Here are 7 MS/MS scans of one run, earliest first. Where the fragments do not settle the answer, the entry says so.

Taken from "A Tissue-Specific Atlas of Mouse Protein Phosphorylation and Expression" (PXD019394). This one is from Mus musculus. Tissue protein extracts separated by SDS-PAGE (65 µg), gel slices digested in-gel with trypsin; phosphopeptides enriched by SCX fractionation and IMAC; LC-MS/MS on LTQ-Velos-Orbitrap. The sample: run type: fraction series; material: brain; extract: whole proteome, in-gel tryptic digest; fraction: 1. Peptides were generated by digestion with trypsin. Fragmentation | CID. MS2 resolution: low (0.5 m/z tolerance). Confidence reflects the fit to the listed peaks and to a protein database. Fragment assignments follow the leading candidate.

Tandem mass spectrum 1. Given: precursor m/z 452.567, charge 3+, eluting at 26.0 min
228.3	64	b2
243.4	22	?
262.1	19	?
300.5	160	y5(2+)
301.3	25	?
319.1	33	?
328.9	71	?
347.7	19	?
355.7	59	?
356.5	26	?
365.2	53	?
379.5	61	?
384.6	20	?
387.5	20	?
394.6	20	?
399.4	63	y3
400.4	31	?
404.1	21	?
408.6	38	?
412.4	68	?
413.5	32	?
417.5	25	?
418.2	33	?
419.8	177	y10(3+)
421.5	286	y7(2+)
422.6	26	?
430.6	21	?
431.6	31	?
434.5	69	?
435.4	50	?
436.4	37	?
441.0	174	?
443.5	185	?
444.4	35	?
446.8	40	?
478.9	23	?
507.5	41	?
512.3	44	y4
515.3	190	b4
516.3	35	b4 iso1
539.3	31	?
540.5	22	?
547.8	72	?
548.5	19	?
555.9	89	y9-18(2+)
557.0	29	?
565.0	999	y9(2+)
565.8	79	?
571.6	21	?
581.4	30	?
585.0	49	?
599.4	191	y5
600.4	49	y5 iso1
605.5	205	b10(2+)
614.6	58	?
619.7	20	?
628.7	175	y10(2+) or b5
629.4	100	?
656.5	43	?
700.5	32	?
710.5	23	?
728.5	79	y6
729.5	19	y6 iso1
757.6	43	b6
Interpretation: VKD(cam)DIESLHDK [very weak, 35%]; (cam)-VKDDIESLHDK [very weak, 20%]; VKDD(cam)IESLHDK [very weak, 15%]

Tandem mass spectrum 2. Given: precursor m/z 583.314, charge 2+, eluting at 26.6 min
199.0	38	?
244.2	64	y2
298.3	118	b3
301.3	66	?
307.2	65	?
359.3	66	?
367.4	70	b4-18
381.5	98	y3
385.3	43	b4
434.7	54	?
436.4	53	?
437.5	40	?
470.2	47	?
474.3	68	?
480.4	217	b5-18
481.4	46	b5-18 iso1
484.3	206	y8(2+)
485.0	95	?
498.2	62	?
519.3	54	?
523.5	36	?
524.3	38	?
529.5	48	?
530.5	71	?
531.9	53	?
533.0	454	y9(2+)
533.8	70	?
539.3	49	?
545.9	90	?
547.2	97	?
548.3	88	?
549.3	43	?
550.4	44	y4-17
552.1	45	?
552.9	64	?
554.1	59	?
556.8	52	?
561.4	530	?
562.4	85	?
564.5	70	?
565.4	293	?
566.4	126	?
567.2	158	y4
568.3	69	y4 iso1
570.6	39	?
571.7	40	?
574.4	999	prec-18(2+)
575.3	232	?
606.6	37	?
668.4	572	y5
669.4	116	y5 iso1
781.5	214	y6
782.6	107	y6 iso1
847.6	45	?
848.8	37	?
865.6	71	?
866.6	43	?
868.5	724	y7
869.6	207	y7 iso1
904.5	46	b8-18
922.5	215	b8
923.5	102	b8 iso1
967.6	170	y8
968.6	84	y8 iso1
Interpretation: TPVSITE(cam)HPK [weak, 60%]; TPVSITEH(cam)PK [very weak, 15%]

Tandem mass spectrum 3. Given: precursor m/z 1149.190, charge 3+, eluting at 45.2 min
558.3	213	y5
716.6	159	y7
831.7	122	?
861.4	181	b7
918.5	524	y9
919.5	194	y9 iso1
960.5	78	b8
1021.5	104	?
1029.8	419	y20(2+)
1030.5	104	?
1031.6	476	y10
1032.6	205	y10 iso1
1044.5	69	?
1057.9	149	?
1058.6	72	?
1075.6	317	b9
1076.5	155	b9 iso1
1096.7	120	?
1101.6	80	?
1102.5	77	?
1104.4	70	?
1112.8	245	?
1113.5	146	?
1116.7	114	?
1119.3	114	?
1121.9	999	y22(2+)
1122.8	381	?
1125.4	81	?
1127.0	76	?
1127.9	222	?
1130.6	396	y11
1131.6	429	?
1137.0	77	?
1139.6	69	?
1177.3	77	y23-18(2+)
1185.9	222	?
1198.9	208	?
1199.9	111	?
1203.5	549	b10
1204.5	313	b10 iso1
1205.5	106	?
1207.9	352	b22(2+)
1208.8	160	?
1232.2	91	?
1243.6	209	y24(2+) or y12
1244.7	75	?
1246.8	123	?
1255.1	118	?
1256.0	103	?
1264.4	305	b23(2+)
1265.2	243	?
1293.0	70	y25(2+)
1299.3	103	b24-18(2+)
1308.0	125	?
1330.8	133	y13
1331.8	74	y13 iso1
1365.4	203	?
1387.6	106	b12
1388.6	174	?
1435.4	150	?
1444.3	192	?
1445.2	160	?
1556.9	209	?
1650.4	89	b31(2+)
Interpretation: REESPM(ox)DVDQPSPSAQ(deam)DTQSIVISDGTPQGEK [very weak, 30%]; REESPM(ox)DVDQPSPSAQDTQ(deam)SIVISDGTPQGEK [very weak, 30%]; REESPM(ox)DVDQ(deam)PSPSAQDTQSIVISDGTPQGEK [very weak, 10%]

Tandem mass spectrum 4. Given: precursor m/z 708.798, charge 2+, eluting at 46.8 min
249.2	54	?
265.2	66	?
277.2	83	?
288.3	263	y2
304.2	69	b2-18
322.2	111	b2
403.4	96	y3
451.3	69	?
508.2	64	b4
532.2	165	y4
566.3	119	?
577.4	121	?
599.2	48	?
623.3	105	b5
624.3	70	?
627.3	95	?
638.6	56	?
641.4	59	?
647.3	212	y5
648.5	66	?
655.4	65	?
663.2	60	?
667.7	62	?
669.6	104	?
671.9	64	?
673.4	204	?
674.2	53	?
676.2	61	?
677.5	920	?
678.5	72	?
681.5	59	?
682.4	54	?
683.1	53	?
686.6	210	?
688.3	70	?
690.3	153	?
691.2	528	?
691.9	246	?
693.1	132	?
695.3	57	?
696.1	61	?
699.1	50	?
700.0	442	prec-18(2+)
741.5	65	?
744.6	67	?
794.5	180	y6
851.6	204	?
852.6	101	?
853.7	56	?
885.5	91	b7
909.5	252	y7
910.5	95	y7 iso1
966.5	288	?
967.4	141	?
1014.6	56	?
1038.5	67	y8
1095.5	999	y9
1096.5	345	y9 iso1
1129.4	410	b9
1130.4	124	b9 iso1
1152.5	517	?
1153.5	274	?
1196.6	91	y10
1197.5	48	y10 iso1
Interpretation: (cam)-YTGEDFDEDLR [weak, 45%]; YTGE(cam)DFDEDLR [very weak, 15%]; YTGED(cam)FDEDLR [very weak, 10%]

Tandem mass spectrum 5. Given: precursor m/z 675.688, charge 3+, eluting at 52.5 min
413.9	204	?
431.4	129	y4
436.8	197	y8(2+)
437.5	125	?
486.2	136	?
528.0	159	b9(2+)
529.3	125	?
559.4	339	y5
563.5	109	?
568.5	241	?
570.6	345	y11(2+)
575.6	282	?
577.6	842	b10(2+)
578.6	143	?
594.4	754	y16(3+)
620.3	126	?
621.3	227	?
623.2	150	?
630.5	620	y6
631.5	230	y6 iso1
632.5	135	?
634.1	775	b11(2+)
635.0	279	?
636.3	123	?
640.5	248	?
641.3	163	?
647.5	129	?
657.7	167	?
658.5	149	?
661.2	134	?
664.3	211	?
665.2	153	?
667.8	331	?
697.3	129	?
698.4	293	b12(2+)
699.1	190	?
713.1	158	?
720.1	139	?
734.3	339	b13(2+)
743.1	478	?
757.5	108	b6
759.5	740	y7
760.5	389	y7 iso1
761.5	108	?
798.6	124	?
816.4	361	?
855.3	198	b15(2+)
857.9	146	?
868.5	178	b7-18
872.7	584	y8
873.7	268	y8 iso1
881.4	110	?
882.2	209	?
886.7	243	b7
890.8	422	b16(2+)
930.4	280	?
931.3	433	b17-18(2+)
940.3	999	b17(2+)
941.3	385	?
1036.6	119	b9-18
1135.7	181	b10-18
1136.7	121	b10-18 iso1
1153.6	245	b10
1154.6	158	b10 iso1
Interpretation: EDLD(cam)KVEPAVIEAQNAVK [very weak, 30%]; EDLDK(cam)VEPAVIEAQNAVK [very weak, 15%]; ED(cam)LDKVEPAVIEAQNAVK [very weak, 10%]; E(cam)DLDKVEPAVIEAQNAVK [very weak, 10%]

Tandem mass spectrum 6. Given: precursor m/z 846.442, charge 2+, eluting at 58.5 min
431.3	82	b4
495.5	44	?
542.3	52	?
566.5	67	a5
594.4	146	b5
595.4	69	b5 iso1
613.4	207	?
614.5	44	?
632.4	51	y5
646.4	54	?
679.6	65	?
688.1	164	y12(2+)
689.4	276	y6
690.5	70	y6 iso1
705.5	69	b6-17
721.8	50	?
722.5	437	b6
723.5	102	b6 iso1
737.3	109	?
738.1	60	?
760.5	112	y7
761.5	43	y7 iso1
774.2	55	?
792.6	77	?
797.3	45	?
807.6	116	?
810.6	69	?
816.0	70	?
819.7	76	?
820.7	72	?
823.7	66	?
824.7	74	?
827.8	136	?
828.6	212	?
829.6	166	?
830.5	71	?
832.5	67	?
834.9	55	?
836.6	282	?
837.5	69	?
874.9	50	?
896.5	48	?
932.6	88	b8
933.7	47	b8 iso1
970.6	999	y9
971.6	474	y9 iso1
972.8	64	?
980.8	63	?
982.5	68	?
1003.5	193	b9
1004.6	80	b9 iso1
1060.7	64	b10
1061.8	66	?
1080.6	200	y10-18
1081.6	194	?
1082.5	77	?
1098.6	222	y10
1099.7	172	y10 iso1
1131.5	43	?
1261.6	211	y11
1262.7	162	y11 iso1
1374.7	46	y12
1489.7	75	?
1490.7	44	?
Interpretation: FAVLYQPLAGND(cam)QAK [moderate, 70%]

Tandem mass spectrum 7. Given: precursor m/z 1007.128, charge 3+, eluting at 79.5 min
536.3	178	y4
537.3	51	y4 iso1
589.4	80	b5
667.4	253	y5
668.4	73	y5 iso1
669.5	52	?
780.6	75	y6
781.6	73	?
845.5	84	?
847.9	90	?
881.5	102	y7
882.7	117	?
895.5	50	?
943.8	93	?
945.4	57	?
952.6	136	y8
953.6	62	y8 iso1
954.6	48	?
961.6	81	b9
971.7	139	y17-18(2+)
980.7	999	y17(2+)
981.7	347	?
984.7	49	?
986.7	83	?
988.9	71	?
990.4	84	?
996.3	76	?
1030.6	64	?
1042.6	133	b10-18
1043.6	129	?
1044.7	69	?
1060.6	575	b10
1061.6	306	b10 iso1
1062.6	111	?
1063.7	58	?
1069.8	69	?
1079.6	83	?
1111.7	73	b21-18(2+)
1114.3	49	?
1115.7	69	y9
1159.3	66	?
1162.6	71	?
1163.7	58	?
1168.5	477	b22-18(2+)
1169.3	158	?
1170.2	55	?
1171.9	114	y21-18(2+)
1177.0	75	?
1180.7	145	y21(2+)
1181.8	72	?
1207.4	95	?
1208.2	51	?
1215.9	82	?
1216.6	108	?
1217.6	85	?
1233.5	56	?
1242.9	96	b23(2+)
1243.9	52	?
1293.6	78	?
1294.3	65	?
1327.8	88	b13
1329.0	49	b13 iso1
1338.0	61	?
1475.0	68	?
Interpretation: M(ox)NTLLAN(deam)GEVPGLFEGDEYATLMTQC(cam)K [strong, 90%]